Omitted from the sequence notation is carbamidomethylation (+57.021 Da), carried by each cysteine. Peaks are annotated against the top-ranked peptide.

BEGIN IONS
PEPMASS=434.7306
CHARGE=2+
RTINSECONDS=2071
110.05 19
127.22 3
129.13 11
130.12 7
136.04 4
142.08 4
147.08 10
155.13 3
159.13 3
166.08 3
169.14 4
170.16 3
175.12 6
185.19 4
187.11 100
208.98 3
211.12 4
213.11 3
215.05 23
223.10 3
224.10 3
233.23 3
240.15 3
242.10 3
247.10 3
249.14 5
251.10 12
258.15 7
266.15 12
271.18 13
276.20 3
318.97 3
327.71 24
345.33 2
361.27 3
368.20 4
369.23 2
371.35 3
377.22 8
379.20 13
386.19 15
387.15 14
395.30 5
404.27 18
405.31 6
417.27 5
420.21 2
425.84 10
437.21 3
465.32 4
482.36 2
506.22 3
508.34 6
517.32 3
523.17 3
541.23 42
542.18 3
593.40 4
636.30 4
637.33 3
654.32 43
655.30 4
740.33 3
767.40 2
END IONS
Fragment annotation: 147.08 = y1 +K; 276.20 = y2 +E; 404.27 = y3 +Q; 541.23 = y4 +H; 271.18 = y4(2+); 654.32 = y5 +L; 327.71 = y5(2+); 377.22 = y6(2+) +V; 215.05 = b2 +DV; 465.32 = b4 +LH; 593.40 = b5 +Q; 129.13 = y1-H2O; 258.15 = y2-H2O; 386.19 = y3-H2O; 636.30 = y5-H2O; 187.11 = a2; 437.21 = a4; 425.84 = prec-H2O(2+); 110.05 = imm(H); 405.31 = y3 iso1; 542.18 = y4 iso1; 655.30 = y5 iso1
Shortlist:
1. DVLHQEK (prob. 0.99)
PTMs: none
Formula: C37H61N11O13
Explained intensity: 67%
Source protein: ribonuclease H (SPN3US_0207, G5DEV0)
Protein positions: 387-393
Organism: Salmonella phage
Measured neutral mass: 867.447 Da

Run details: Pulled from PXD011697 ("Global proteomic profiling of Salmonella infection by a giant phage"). The analysed material came from Salmonella phage SPN3US. Sample details: material: cells; medium: M9CA medium with glucose. Proteolysis: trypsin. Run on Orbitrap Fusion Lumos. Fragment m/z values are accurate only to about 0.5.